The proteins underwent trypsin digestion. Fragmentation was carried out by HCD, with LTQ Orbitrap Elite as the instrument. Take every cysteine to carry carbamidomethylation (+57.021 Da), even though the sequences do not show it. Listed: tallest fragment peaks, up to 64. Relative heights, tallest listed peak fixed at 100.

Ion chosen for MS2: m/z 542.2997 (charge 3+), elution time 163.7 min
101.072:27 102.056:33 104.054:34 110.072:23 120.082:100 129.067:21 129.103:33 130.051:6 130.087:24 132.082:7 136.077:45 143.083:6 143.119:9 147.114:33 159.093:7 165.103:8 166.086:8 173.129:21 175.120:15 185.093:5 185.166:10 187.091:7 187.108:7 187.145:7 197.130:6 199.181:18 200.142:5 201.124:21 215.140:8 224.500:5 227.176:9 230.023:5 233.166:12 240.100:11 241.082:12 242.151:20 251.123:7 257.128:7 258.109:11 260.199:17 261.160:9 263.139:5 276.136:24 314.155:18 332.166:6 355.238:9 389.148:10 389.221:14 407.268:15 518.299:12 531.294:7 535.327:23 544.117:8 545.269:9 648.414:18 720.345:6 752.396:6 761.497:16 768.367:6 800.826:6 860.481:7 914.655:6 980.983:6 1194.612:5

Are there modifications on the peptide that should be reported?
No modifications to list.

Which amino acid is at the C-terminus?
K (lysine).

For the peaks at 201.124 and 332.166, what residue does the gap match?
The distance between the peaks is 131.042, which fits the residue mass of methionine (M), 131.040.

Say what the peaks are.
y1 +K at 147.114, y2 +L at 260.199, y3 +F at 407.268, y4 +Q at 535.327, y5 +I at 648.414, y6 +L at 761.497, b2 +LS at 201.124, b3 +M at 332.166, y1-H2O at 129.103, y1-NH3 at 130.087, y4-NH3 at 518.299, b3-H2O at 314.155, a2 at 173.129, int. QLI at 355.238, int. IQF at 389.221, imm(Q) at 101.072, imm(E) at 102.056, imm(M) at 104.054, imm(F) at 120.082

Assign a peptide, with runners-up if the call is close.
#1 LSMFQEQLIQFLK - confident, 99%

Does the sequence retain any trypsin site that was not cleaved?
None were missed.

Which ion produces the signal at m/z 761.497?
The peak at m/z 761.497 belongs to y6, i.e. the last 6 residues (LIQFLK), charge 1+.

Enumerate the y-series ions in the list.
y1, y2, y3, y4, y5 and y6.